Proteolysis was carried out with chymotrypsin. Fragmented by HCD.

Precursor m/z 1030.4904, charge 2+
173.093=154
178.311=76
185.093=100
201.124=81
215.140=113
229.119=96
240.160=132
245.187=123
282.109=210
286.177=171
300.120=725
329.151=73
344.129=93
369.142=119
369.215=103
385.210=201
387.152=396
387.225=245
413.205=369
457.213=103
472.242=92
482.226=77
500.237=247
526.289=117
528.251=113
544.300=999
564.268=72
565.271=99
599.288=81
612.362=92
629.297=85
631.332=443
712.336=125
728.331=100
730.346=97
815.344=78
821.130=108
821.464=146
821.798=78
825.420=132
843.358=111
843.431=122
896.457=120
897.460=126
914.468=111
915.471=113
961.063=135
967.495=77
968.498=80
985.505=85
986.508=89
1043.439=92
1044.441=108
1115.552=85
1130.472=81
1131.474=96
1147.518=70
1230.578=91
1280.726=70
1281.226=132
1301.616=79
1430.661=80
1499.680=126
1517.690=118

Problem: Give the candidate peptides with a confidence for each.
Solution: {"TALTPDMLAAEDAESPSDLL": 0.99}

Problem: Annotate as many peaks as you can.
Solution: {"544.30": "y5", "300.12": "int. PSD", "631.33": "y6", "387.15": "int. AAED", "413.21": "int. PSDL", "387.23": "b4", "282.11": "int. PSD-H2O", "385.21": "int. LAAE", "286.18": "b3", "173.09": "b2", "825.42": "b8-H2O", "897.46": "b9-H2O isotope", "712.34": "b7-H2O", "245.19": "y2", "843.43": "b8", "896.46": "b9-H2O", "526.29": "y5-H2O", "915.47": "b9 isotope", "528.25": "int. PDMLA", "914.47": "b9", "457.21": "int. PDML", "369.22": "b4-H2O", "730.35": "b7", "344.13": "int. PDM", "986.51": "b10 isotope", "985.51": "b10", "599.29": "int. PDMLAA", "968.50": "b10-H2O isotope", "967.50": "b10-H2O"}

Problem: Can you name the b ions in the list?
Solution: b2, b3, b4, b7, b8, b9 and b10.